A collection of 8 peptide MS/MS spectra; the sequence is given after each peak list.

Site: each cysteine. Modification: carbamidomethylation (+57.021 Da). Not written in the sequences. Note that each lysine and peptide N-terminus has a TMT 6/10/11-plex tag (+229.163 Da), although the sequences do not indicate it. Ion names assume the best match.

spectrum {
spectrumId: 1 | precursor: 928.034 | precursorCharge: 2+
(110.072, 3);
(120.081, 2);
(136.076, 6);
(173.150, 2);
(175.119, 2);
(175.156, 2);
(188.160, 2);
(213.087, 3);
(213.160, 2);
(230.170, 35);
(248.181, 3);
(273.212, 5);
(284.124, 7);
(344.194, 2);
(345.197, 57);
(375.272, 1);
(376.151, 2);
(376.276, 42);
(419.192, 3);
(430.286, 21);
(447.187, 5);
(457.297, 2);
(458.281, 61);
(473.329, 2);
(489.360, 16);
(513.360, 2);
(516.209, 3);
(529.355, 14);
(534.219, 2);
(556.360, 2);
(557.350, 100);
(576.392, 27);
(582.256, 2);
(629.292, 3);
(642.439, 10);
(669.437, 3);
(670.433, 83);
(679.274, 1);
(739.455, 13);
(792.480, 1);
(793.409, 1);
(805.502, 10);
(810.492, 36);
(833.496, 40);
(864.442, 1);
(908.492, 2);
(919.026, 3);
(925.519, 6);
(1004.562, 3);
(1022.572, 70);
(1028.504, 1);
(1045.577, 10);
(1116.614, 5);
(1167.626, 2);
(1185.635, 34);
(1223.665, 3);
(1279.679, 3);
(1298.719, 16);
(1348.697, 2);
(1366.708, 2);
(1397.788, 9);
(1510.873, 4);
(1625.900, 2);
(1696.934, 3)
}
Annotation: 376.276 is y1, 489.360 is y2, 576.392 is y3, 739.455 is y4, 810.492 is y5, 925.519 is y6, 1022.572 is y7, 1185.635 is y8, 1298.719 is y9, 1397.788 is y10, 1510.873 is y11, 345.197 is b1, 458.281 is b2, 557.350 is b3, 670.433 is b4, 833.496 is b5, 1045.577 is b7, 1116.614 is b8, 1279.679 is b9, 1366.708 is b10, 792.480 is y5-H2O, 908.492 is y6-NH3, 1004.562 is y7-H2O, 1167.626 is y8-H2O, 1348.697 is b10-H2O, 430.286 is a2, 529.355 is a3, 642.439 is a4, 805.502 is a5, 919.026 is p-H2O++, 213.087 is int PD, 213.160 is int IV, 284.124 is int PDA, 376.151 is int YPD, 447.187 is int YPDA, 534.219 is int PDAYS, 136.076 is Y immonium, 230.170 is cleaved tag
Suggested sequence: DIVIYPDAYSIK (confident, 99%)
Calculated mass: 1854.0544 Da

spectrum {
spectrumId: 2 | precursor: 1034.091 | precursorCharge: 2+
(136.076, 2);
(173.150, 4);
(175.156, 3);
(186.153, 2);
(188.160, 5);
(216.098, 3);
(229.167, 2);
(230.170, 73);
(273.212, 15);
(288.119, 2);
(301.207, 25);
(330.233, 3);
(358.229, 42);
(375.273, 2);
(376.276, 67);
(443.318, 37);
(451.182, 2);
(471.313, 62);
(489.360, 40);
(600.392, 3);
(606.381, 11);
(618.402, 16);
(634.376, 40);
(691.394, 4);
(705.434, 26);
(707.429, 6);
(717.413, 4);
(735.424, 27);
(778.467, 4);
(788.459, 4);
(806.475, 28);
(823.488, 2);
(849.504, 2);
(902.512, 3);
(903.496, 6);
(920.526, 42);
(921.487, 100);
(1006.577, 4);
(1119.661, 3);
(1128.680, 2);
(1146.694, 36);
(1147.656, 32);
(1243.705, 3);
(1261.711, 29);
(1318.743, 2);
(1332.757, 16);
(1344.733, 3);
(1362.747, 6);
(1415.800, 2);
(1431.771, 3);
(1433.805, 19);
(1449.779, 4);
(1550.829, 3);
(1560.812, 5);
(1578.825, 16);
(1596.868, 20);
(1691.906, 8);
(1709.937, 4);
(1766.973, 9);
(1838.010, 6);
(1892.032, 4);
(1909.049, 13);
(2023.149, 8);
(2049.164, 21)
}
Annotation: 376.276 is y1, 489.360 is y2, 618.402 is y3, 705.434 is y4, 920.526 is y6, 1146.694 is y8, 1332.757 is y10, 1433.805 is y11, 717.413 is y11++, 1596.868 is y12, 1766.973 is y14, 301.207 is b1, 358.229 is b2, 471.313 is b3, 634.376 is b4, 735.424 is b5, 921.487 is b7, 1147.656 is b9, 1362.747 is b11, 1449.779 is b12, 1578.825 is b13, 1691.906 is b14, 600.392 is y3-H2O, 902.512 is y6-H2O, 903.496 is y6-NH3, 1128.680 is y8-H2O, 1415.800 is y11-H2O, 1344.733 is b11-H2O, 1431.771 is b12-H2O, 1560.812 is b13-H2O, 273.212 is a1, 330.233 is a2, 443.318 is a3, 606.381 is a4, 707.429 is a5, 1119.661 is a9, 1550.829 is a13, 216.098 is int NT, 288.119 is int TAD, 451.182 is int YTAD, 136.076 is Y immonium, 230.170 is cleaved tag
Suggested sequence: AGIYTADLINTSEIK (confident, 99%)
Calculated mass: 2066.1665 Da

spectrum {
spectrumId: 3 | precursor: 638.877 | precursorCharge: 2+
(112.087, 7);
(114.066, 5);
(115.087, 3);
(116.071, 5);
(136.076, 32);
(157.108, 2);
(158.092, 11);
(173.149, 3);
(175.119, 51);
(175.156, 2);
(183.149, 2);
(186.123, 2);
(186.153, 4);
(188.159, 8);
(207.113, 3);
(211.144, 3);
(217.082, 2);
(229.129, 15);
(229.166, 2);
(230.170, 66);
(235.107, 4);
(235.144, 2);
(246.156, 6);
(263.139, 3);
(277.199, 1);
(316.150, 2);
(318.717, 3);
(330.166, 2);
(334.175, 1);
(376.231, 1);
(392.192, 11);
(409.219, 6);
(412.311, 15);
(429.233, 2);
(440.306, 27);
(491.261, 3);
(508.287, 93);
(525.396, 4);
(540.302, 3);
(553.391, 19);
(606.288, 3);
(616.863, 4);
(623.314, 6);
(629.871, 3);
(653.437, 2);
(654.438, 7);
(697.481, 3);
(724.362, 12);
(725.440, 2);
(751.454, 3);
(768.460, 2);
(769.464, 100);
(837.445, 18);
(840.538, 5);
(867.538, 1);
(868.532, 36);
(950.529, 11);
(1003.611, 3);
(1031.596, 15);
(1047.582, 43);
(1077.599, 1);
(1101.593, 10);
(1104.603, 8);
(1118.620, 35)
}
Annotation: 175.119 is y1, 246.156 is y2, 409.219 is y3, 508.287 is y4, 623.314 is y5, 724.362 is y6, 837.445 is y7, 950.529 is y8, 440.306 is b2, 553.391 is b3, 654.438 is b4, 769.464 is b5, 868.532 is b6, 1031.596 is b7, 157.108 is y1-H2O, 158.092 is y1-NH3, 229.129 is y2-NH3, 392.192 is y3-NH3, 491.261 is y4-NH3, 606.288 is y5-NH3, 751.454 is b5-H2O, 412.311 is a2, 525.396 is a3, 840.538 is a6, 629.871 is p-H2O++, 207.113 is int YA-CO, 217.082 is int TD, 235.107 is int YA, 235.144 is int VY-CO, 263.139 is int VY, 316.150 is int TDV, 330.166 is int ITD, 334.175 is int VYA, 429.233 is int ITDV, 112.087 is R-NH3 immonium, 136.076 is Y immonium, 230.170 is cleaved tag
Suggested sequence: PIITDVYAR (confident, 99%)
Calculated mass: 1275.7390 Da

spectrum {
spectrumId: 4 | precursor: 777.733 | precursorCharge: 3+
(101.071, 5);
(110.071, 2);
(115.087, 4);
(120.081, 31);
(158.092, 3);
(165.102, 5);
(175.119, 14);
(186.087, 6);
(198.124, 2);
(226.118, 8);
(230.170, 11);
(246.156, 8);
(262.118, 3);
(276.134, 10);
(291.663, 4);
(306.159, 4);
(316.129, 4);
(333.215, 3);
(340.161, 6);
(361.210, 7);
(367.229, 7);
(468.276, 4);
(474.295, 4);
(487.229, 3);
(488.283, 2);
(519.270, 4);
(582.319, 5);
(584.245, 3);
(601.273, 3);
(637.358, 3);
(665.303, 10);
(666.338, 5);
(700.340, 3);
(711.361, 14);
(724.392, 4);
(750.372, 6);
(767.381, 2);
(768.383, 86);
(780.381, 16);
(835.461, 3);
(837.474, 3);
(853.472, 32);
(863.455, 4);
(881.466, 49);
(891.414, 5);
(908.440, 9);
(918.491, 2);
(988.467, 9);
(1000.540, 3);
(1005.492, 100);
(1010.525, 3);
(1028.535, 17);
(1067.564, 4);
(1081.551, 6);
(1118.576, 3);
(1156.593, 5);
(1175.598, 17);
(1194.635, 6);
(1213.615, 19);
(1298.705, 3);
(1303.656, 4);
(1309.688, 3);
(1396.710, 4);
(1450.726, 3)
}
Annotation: 175.119 is y1, 306.159 is y2, 519.270 is y4, 666.338 is y5, 780.381 is y6, 908.440 is y7, 1005.492 is y8, 1118.576 is y9, 1175.598 is y10, 1303.656 is y11, 1450.726 is y12, 367.229 is b1, 468.276 is b2, 582.319 is b3, 291.663 is b3++, 711.361 is b4, 768.383 is b5, 881.466 is b6, 1028.535 is b7, 1156.593 is b8, 1213.615 is b9, 158.092 is y1-NH3, 891.414 is y7-NH3, 988.467 is y8-NH3, 750.372 is b5-H2O, 863.455 is b6-H2O, 1010.525 is b7-H2O, 853.472 is a6, 1000.540 is a7, 186.087 is int QG, 198.124 is int PQ-CO, 226.118 is int PQ, 262.118 is int NF, 276.134 is int FQ, 340.161 is int PQN, 487.229 is int PQNF, 601.273 is int PQNFN, 700.340 is int PQNFNV, 101.071 is Q immonium, 110.071 is H immonium, 120.081 is F immonium, 230.170 is cleaved tag
Suggested sequence: HTNEGIFQGLPQNFNVMR (confident, 99%)
Calculated mass: 2330.1793 Da

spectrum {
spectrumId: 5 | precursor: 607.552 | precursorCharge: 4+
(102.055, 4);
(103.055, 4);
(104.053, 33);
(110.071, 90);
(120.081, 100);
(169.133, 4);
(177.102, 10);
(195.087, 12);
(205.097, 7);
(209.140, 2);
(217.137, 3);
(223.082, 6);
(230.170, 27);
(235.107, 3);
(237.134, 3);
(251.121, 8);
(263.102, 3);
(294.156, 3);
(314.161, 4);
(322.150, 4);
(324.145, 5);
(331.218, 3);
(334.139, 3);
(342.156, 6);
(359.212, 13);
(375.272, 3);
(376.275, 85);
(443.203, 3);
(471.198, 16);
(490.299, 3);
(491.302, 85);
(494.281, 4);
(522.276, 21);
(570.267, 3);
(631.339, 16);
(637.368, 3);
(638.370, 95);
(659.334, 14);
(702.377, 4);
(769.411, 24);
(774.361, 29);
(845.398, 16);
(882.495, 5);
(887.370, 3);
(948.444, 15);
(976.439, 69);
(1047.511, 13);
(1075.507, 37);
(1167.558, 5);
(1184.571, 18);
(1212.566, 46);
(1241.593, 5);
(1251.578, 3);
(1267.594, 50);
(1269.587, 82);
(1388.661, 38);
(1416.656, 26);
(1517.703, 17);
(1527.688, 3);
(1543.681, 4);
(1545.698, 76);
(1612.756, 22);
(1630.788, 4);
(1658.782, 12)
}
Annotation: 376.275 is y1, 491.302 is y2, 638.370 is y3, 769.411 is y4, 882.495 is y5, 359.212 is b1, 522.276 is b2, 659.334 is b3, 774.361 is b4, 845.398 is b5, 976.439 is b6, 1075.507 is b7, 1212.566 is b8, 1269.587 is b9, 1416.656 is b10, 1545.698 is b11, 1658.782 is b12, 1251.578 is b9-H2O, 1527.688 is b11-H2O, 331.218 is a1, 494.281 is a2, 631.339 is a3, 948.444 is a6, 1047.511 is a7, 1184.571 is a8, 1241.593 is a9, 1388.661 is a10, 1517.703 is a11, 1630.788 is a12, 177.102 is int GF-CO, 195.087 is int HG, 205.097 is int GF, 209.140 is int VH-CO, 235.107 is int FD-CO, 237.134 is int VH, 263.102 is int FD, 294.156 is int VHG, 334.139 is int GFE, 342.156 is int HGF, 471.198 is int HGFE, 102.055 is E immonium, 104.053 is M immonium, 110.071 is H immonium, 120.081 is F immonium, 230.170 is cleaved tag
Suggested sequence: EYHDAMVHGFELMFDK (confident, 99%)
Calculated mass: 2426.1805 Da

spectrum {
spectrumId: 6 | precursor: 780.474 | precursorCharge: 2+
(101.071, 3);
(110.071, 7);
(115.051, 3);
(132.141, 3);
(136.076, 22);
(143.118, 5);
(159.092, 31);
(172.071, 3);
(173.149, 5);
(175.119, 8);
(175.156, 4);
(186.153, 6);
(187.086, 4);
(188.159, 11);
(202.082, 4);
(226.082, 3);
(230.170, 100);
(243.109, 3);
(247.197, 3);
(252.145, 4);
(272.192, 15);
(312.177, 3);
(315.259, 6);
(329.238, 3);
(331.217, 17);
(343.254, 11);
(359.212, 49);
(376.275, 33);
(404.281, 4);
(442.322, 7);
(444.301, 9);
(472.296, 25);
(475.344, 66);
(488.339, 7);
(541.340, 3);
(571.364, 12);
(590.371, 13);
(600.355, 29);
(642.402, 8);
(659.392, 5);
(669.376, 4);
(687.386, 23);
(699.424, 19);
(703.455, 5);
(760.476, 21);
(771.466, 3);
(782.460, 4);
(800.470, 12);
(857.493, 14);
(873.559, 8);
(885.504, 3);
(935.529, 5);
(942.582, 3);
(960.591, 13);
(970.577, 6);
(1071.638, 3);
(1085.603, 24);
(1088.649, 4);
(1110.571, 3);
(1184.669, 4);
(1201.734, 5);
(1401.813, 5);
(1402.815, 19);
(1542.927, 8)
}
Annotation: 376.275 is y1, 475.344 is y2, 590.371 is y3, 703.455 is y4, 760.476 is y5, 873.559 is y6, 960.591 is y7, 1088.649 is y8, 1201.734 is y9, 359.212 is b1, 472.296 is b2, 600.355 is b3, 687.386 is b4, 800.470 is b5, 857.493 is b6, 970.577 is b7, 1085.603 is b8, 1184.669 is b9, 942.582 is y7-H2O, 669.376 is b4-H2O, 782.460 is b5-H2O, 331.217 is a1, 444.301 is a2, 659.392 is a4, 771.466 is p-H2O++, 101.071 is Q immonium, 230.170 is cleaved tag
Suggested sequence: ELQSLGLDVK (confident, 99%)
Calculated mass: 1558.9336 Da | Protein: DNA-directed RNA polymerase subunit beta (rpoB, Q932F8)

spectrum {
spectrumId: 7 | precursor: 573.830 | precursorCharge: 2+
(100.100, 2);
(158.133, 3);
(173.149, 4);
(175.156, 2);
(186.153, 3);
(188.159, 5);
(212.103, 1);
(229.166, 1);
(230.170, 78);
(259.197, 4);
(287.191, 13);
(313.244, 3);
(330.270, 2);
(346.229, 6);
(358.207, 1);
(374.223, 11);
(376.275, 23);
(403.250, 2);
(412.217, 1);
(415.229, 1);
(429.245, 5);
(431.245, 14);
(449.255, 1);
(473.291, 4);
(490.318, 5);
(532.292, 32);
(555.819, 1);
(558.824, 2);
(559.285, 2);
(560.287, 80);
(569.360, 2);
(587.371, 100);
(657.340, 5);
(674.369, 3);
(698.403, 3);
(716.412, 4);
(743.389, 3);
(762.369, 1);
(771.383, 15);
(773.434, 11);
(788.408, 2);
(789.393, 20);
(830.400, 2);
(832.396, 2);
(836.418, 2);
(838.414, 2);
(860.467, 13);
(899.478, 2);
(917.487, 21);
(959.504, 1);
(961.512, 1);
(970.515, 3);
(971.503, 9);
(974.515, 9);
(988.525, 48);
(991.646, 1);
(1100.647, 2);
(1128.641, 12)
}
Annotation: 376.275 is y1, 490.318 is y2, 587.371 is y3, 716.412 is y4, 773.434 is y5, 860.467 is y6, 287.191 is b1, 374.223 is b2, 431.245 is b3, 560.287 is b4, 657.340 is b5, 771.383 is b6, 473.291 is y2-NH3, 569.360 is y3-H2O, 698.403 is y4-H2O, 259.197 is a1, 346.229 is a2, 403.250 is a3, 532.292 is a4, 743.389 is a6, 212.103 is int PN, 230.170 is cleaved tag
Suggested sequence: GSGEPNK (confident, 99%)
Calculated mass: 1145.6446 Da | Protein: Large ribosomal subunit protein uL11 (rplK, P0A0F1)

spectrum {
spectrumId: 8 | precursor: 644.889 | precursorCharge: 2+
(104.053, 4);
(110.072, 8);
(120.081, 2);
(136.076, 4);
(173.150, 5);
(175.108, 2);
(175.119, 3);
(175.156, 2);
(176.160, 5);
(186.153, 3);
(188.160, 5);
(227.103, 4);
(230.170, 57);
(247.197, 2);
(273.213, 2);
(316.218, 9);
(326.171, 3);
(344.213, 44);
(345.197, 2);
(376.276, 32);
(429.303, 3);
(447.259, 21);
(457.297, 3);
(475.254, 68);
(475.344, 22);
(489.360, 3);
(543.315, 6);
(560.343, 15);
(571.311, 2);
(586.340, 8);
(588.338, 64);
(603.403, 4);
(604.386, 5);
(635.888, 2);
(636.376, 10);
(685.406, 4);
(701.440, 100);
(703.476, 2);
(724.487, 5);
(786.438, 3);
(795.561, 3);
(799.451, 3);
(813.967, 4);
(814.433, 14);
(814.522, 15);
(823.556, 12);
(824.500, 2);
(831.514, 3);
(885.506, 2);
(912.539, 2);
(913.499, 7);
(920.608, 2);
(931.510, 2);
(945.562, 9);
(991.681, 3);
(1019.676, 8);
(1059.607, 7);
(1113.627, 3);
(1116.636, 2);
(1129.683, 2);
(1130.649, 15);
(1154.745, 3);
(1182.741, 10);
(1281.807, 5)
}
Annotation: 376.276 is y1, 475.344 is y2, 604.386 is y3, 701.440 is y4, 814.522 is y5, 945.562 is y6, 344.213 is b1, 475.254 is b2, 588.338 is b3, 814.433 is b5, 913.499 is b6, 571.311 is b3-NH3, 316.218 is a1, 447.259 is a2, 560.343 is a3, 786.438 is a5, 885.506 is a6, 635.888 is p-H2O++, 636.376 is p-NH3++, 227.103 is int PE, 326.171 is int PEV, 104.053 is M immonium, 230.170 is cleaved tag
Suggested sequence: NMLPEVK (confident, 99%)
Calculated mass: 1287.7626 Da | Protein: Glycerol kinase (glpK, P63741)

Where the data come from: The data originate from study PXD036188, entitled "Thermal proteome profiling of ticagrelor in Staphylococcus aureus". Sample organism: Staphylococcus aureus. Digest: trypsin. The instrument was Q Exactive.